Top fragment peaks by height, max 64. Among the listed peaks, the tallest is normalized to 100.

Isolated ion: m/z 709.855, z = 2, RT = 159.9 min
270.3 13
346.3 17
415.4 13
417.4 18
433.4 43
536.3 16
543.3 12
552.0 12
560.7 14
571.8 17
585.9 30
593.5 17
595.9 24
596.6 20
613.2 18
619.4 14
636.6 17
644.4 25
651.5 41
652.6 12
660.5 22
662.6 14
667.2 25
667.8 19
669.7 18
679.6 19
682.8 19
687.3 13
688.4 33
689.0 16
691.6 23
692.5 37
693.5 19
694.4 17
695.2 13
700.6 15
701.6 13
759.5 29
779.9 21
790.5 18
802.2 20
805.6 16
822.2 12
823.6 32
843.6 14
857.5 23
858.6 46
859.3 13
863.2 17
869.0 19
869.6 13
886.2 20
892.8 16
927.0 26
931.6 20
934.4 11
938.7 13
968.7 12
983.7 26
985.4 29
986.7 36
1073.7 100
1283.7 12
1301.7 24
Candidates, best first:
- (carb)-LLYYYVQSPMV, 0.70
- anything else, 0.30
Interpreted peaks: 270.3 -> b2, 346.3 -> y3, 415.4 -> b3-H2O or y4-H2O, 433.4 -> y4 or b3, 660.5 -> y6, 759.5 -> b5, 823.6 -> y7, 858.6 -> b6, 968.7 -> b7-H2O, 986.7 -> y8, 1073.7 -> b8, 1283.7 -> b10-H2O, 1301.7 -> b10

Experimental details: Sample species: Bacillus subtilis subsp. subtilis str. 168. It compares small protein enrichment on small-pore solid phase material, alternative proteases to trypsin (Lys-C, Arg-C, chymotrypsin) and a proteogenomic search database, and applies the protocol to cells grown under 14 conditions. Conditions of this sample: strain: 168 trp+; material: cells; extract: Lys-C digest; method: LTQ Orbitrap Elite, CID. Digestion enzyme: trypsin. Fragmentation used: CID. Low-resolution MS/MS; allow 0.5 m/z on fragment masses.